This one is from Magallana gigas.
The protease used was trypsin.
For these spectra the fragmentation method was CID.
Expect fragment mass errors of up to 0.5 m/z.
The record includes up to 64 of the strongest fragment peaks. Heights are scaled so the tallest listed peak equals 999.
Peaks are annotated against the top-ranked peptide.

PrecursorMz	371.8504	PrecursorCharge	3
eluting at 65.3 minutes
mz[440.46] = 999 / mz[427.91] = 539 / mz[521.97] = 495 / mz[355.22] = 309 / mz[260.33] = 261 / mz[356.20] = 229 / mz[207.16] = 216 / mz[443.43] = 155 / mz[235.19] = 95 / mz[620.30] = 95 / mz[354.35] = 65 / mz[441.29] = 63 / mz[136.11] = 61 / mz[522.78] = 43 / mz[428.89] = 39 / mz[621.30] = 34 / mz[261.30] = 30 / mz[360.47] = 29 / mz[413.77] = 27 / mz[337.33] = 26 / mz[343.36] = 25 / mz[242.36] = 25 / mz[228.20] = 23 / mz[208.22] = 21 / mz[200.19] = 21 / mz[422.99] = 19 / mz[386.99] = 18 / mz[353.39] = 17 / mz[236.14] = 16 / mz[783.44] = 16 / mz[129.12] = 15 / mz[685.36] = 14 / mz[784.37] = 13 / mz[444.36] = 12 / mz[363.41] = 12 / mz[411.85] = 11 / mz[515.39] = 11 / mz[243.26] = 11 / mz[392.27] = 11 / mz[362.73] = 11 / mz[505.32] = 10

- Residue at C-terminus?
  Lysine (K)

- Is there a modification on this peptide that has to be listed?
  The answer is no.

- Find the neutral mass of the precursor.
  Mass (neutral) 1112.529 Da, computed as (m/z − 1.00728) × 3.

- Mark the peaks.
  260.33 (y2 +LK), 343.36 (y5^2 +YFD), 440.46 (y7^2 +GH), 521.97 (y8^2 +Y), 235.19 (b2 +AY), 427.91 (b7^2), 242.36 (y2-18), 207.16 (a2), 136.11 (Y immonium)

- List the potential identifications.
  {"AYGHYFDLK": 0.99}

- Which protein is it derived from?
  Peripheral plasma membrane protein CASK (A0A8W8IPP4), residues 906 to 914 (other genes whose proteins hold it: 2).